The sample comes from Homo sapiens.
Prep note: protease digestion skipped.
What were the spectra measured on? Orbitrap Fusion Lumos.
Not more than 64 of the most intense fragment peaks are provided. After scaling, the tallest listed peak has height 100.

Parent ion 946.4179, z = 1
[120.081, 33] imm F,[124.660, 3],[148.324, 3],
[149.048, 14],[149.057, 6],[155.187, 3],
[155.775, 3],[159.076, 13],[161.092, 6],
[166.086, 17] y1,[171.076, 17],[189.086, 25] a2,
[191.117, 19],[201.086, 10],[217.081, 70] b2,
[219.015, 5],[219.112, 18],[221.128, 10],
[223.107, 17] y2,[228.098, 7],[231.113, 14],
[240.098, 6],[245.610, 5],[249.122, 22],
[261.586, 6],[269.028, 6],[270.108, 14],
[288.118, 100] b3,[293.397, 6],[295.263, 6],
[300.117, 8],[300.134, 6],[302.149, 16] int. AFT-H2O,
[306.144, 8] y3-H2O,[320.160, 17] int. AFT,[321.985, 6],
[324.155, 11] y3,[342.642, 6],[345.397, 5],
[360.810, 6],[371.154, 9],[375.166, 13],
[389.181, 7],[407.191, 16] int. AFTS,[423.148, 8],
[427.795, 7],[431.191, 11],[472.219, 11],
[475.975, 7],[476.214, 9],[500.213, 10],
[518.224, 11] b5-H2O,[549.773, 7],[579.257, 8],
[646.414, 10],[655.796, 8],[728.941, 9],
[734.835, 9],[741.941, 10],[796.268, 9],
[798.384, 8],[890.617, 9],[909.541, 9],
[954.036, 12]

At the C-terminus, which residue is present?
It is phenylalanine (F).

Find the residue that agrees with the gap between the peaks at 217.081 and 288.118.
Observed difference: 71.037. Matching residue: alanine (A). Residue mass: 71.037.

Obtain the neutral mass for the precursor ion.
Using (m/z − 1.00728) × 1, the mass is 945.411 Da.

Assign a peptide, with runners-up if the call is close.
SEAFTSTGF 0.99

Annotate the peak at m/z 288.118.
The annotation at m/z 288.118 is b3, which stands for the first 3 residues (SEA), charge 1+.

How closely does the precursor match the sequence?
Referenced to the computed m/z of 946.4153, the error is +2.8 ppm.

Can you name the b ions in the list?
b2 and b3.

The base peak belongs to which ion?
Ion: b3. m/z: 288.118. Corresponds to the first 3 residues (SEA), charge 1+.